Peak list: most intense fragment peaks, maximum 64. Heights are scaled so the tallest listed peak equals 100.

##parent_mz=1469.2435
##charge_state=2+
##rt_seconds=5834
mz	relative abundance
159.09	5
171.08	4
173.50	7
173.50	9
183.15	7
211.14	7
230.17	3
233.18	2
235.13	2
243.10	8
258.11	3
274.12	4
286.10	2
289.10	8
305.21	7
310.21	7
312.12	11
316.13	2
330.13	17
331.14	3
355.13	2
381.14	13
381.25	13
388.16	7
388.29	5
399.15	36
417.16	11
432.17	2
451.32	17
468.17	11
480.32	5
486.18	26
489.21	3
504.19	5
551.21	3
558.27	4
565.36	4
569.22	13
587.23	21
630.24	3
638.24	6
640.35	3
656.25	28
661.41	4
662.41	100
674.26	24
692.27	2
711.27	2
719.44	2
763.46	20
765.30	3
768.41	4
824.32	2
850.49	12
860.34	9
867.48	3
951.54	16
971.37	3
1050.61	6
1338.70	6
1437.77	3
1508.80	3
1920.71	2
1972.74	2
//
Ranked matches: {"[Acetyl]-AESSSTSWELPLVAVC[Carbamidomethyl]QVTSTPNK[TMTpro]": 0.99}
PTMs: acetylation on the N-terminus, carbamidomethylation on C16 and a TMTpro tag on K24 | Calculated mass: 2936.4762 Da | Intensity explained: 74% | Cleavages seen: 15 of 23 | Neutral mass: 2936.472 Da
Fragment assignments: imm(W) 159.09, LP-CO internal 183.15, LP internal 211.14, b2 243.10, SW internal 274.12, C[Carbamidomethyl]Q internal 289.10, tag ion 305.21, PLV internal 310.21, b3-H2O 312.12, WE internal 316.13, b3 330.13, AVC[Carbamidomethyl] internal 331.14, PLVA internal 381.25, VC[Carbamidomethyl]Q internal 388.16, b4-H2O 399.15, b4 417.16, y1 451.32, PLVAV internal 480.32, b5-H2O 486.18, C[Carbamidomethyl]QVT internal 489.21, b5 504.19, y2 565.36, b6-H2O 587.23, PLVAVC[Carbamidomethyl] internal 640.35, y3 662.41, b7-H2O 674.26, b7 692.27, y4 763.46, y5 850.49, b8-H2O 860.34, y6 951.54, y7 1050.61, y9 1338.70, y10 1437.77, y11 1508.80

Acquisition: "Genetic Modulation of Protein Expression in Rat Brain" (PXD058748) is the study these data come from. The sample derives from Rattus norvegicus. Recorded for this sample: material: whole brain. The proteins had been digested by trypsin. MS instrument: Orbitrap Fusion | fragmentation: HCD.